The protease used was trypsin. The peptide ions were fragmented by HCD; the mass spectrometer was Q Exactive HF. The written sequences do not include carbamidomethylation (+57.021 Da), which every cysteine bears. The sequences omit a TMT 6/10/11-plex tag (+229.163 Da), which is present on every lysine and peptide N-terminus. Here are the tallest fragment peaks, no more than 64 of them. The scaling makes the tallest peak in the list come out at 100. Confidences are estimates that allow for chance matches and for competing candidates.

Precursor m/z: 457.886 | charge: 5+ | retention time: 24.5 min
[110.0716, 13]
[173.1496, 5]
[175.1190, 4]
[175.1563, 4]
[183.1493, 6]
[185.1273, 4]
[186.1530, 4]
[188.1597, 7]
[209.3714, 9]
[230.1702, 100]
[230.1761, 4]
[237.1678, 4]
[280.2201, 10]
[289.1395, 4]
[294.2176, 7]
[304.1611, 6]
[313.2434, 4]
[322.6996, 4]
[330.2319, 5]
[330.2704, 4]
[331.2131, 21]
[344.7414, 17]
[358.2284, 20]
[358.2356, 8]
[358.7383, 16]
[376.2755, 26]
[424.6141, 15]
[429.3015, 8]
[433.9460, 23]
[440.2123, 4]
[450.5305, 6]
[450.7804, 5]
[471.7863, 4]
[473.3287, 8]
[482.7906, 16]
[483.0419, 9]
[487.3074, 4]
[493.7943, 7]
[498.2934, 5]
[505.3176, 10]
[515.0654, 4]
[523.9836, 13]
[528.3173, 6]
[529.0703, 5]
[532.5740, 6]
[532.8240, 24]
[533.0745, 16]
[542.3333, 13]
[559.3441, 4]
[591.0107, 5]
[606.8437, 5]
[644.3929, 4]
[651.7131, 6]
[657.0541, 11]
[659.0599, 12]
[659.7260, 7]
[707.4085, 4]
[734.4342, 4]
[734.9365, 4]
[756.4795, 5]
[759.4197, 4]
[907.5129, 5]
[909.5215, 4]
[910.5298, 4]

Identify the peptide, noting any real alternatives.
KEPEKPIDREK (prob. 99%)

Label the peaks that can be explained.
{"376.28": "y1", "505.32": "y2", "331.21": "y3^2", "493.79": "y6^2", "523.98": "y9^3", "294.22": "b1^2", "358.74": "b2^2", "471.79": "b4^2", "433.95": "b5^3", "542.33": "b8^3", "487.31": "y2-H2O", "644.39": "y3-NH3", "322.70": "y3-NH3^2", "759.42": "y4-NH3", "909.52": "int. PEKPID", "230.17": "whole tag", "910.53": "int. PEKPID M+1"}